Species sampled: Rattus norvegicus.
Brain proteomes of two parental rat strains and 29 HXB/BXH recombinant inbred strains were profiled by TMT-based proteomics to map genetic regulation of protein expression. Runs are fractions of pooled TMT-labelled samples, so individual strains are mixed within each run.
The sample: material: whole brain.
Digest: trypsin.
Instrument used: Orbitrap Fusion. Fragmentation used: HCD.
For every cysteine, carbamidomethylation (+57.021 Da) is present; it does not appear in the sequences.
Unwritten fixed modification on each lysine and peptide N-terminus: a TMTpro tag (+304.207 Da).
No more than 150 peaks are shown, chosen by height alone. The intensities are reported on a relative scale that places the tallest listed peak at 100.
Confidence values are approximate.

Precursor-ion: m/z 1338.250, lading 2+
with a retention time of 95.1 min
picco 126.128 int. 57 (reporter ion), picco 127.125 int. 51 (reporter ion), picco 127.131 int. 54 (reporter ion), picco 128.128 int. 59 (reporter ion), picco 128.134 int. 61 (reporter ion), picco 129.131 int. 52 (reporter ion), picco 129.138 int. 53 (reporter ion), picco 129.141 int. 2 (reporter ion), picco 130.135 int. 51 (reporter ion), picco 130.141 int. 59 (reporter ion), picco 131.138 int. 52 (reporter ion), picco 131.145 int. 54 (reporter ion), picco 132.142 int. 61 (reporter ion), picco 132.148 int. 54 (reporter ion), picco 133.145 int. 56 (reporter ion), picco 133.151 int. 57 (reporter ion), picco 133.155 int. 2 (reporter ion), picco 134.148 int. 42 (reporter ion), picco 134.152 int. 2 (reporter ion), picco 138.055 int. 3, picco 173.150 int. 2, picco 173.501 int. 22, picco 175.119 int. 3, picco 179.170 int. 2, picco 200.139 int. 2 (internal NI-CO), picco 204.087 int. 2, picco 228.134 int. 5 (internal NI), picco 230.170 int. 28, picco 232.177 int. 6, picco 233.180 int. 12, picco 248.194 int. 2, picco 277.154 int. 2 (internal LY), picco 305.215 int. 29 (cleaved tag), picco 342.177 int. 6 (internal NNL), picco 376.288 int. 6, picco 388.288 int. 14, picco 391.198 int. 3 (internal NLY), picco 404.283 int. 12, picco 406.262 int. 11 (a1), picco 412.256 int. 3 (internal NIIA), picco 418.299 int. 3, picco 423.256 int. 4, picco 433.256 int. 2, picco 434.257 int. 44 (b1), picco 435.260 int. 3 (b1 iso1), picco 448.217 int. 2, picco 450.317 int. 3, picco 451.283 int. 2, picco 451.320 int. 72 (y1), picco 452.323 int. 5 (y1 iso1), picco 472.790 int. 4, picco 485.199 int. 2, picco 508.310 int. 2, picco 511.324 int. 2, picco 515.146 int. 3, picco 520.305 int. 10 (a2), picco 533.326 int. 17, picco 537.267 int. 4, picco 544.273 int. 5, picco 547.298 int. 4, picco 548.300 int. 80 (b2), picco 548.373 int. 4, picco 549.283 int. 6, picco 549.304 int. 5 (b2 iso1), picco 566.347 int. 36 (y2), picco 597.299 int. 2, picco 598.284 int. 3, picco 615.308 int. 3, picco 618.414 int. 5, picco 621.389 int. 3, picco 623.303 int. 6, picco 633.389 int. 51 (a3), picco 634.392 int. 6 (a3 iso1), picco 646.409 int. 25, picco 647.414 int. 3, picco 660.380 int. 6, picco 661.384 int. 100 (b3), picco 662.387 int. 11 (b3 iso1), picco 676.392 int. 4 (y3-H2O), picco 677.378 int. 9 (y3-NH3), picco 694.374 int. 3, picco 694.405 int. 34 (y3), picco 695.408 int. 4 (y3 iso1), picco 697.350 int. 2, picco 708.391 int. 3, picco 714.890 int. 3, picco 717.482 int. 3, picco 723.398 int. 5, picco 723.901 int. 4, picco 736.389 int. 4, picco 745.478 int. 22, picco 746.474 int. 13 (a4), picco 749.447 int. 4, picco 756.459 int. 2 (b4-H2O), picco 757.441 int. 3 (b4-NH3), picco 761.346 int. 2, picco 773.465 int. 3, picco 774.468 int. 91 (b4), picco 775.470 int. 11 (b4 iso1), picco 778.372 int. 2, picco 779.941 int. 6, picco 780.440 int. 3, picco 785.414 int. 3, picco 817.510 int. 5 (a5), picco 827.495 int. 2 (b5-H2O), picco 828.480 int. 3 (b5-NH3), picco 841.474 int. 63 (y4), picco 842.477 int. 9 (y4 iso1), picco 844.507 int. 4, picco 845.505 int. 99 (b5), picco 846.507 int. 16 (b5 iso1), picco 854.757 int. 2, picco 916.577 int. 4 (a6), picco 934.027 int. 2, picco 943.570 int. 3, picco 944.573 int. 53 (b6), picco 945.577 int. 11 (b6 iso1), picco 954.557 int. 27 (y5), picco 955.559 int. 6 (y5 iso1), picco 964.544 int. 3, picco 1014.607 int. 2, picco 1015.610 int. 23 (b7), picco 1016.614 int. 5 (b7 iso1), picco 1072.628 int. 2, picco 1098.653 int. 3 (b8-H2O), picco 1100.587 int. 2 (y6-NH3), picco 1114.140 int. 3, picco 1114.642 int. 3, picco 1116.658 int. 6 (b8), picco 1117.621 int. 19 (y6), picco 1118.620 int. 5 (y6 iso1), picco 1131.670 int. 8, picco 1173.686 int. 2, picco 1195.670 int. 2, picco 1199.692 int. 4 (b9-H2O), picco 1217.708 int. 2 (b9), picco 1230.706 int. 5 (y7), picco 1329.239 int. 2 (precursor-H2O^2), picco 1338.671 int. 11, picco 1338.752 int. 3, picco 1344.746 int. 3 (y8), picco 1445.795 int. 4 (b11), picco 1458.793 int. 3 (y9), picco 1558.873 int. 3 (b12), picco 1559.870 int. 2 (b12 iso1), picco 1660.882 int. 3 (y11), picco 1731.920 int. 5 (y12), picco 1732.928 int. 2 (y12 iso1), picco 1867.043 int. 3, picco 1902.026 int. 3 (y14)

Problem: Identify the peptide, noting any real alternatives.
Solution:
1. ENIIAVATTNNLYIFQDK (high, 99%)

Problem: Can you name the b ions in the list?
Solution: b1, b2, b3, b4, b5, b6, b7, b8, b9, b11 and b12.

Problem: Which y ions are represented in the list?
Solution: y1, y2, y3, y4, y5, y6, y7, y8, y9, y11, y12 and y14.